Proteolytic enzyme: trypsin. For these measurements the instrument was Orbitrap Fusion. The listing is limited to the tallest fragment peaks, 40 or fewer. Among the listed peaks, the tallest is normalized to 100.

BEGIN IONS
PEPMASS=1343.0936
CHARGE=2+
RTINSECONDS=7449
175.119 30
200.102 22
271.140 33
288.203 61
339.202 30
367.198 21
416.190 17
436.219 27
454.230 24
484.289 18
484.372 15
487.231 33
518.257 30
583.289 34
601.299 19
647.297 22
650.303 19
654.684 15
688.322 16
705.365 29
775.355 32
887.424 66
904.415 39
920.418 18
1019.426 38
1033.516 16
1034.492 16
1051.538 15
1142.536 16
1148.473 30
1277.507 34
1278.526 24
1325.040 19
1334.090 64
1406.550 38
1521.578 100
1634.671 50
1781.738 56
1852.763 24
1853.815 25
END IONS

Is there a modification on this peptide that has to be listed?
The answer is no.

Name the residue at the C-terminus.
R, arginine.

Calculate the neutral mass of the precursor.
From (m/z − 1.00728) × 2 we get 2684.173 Da.

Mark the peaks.
175.12 y1, 288.20 y2, 518.26 y4, 647.30 y5, 775.36 y6, 1019.43 y8, 1148.47 y9, 1277.51 y10, 1406.55 y11, 1521.58 y12, 1634.67 y13, 1781.74 y14, 1852.76 y15, 200.10 b2, 271.14 b3, 705.37 b7, 367.20 b4-NH3, 454.23 b5-NH3, 601.30 b6-NH3, 688.32 b7-NH3, 887.42 b9-NH3, 1033.52 b10-H2O, 1034.49 b10-NH3, 1334.09 prec-H2O++

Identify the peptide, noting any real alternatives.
{"QAALSFSQAFIDEEEDEQEDDIR": "very strong, 99%"}